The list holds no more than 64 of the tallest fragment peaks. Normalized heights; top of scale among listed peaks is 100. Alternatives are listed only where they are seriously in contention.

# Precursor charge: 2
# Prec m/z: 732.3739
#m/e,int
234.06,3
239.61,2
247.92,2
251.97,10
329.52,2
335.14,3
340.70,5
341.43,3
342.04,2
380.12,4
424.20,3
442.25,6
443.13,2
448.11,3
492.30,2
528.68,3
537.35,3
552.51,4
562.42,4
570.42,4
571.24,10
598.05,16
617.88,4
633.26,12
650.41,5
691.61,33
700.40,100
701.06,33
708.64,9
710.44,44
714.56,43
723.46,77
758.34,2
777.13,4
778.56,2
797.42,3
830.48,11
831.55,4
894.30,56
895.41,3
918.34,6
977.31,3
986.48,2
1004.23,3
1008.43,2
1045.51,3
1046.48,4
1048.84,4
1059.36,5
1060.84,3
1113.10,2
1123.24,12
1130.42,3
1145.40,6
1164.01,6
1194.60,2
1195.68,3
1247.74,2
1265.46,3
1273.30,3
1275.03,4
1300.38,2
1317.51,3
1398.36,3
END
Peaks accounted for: 797.42: y7, 894.30: y8, 1123.24: y10, 1194.60: y11, 598.05: y11^2+, 1265.46: y12, 633.26: y12^2+, 442.25: b5, 1145.40: b11, 1317.51: b13, 251.97: b3-H2O, 424.20: b5-H2O, 1300.38: b13-NH3, 723.46: parent-H2O^2+, 443.13: b5 M+1, 895.41: y8 M+1
Candidate: TPAATKPEM(ox)TTTAK [confident, 99%]
Mods: oxidation on M9; Chemical formula: C61H106N16O23S; Monoisotopic mass: 1462.7337 Da; Precursor error: -0.3 ppm; Share of listed intensity explained: 34%; Source protein: Proteoglycan 4 (PRG4, Q92954); Position in protein: 903-916; Taxon: Homo sapiens; Measured neutral mass: 1462.733 Da

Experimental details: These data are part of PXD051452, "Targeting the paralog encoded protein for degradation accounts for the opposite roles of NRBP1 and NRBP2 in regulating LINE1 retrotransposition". The material is from Homo sapiens. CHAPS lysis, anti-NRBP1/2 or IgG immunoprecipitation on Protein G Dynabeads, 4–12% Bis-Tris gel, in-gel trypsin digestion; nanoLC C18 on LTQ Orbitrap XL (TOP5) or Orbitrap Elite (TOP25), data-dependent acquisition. Digestion of the proteins employed trypsin. MS2 resolution: low (0.5 m/z tolerance).